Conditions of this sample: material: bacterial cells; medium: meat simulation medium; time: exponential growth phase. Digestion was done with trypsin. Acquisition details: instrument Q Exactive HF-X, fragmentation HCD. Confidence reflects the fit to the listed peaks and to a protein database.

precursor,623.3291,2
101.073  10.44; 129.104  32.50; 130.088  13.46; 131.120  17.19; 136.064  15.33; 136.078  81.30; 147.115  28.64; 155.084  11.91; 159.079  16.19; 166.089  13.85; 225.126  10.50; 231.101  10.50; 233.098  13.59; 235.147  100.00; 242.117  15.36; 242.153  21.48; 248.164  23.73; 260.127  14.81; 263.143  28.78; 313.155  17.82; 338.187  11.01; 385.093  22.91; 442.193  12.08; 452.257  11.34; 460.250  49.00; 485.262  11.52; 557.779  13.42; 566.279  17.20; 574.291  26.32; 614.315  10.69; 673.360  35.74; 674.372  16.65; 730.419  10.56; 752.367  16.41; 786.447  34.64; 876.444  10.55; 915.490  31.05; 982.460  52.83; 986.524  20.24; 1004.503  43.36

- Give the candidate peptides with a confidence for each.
  TGTAEIVNPDTK (0.99)

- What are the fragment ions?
  129.104,y1-H2O
130.088,y1-NH3
147.115,y1
159.079,b2
242.117,b3-H2O
248.164,y2
260.127,b3
313.155,b4-H2O
460.250,y4
574.291,y5
673.360,y6
786.447,y7
915.490,y8
986.524,y9